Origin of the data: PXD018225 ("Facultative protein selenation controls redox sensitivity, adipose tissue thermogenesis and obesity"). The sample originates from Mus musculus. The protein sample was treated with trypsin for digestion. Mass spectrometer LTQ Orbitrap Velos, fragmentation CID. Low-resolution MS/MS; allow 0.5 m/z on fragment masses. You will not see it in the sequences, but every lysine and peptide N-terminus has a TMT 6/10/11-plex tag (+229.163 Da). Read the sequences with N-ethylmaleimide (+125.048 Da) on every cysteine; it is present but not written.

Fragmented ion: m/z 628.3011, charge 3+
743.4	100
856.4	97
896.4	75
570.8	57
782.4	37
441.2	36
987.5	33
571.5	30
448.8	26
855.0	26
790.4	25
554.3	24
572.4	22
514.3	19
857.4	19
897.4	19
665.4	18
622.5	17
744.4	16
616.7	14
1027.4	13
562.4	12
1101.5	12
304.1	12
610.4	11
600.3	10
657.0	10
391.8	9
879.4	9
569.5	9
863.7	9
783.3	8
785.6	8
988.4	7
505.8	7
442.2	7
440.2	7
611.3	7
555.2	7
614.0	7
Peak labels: y2 at 304.1 | y5²⁺ at 391.8 | y3 at 441.2 | y3 M+1 at 442.2 | y6²⁺ at 448.8 | y7²⁺ or y11³⁺ at 514.3 | y4 at 554.3 | y4 M+1 at 555.2 | y8²⁺ at 570.8 | a3 at 600.3 | b3-H2O at 610.4 | precursor-H2O³⁺ at 622.5 | y10²⁺ at 657.0 | b8²⁺ at 665.4 | b4 at 743.4 | b4 M+1 at 744.4 | y5 at 782.4 | y5 M+1 at 783.3 | b10²⁺ at 790.4 | b11²⁺ at 855.0 | b5 at 856.4 | b5 M+1 at 857.4 | y6-NH3 at 879.4 | y6 at 896.4 | y6 M+1 at 897.4 | b6 at 987.5 | b6 M+1 at 988.4 | y7 at 1027.4 | b7 at 1101.5
Plausible peptides:
1. LCGDLMNCLHER (0.99)
Modified residues: only the fixed ones
Calculated mass: 1881.8739 Da
Precursor mass error: +4.0 ppm
Explained intensity: 85%
Bonds covered: 9 of 11
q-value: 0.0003
From protein: Protein kinase C and casein kinase substrate in neurons protein 2 (Pacsin2, Q9WVE8)
Protein positions: 37-48
Organism: Mus musculus
Precursor neutral mass: 1881.881 Da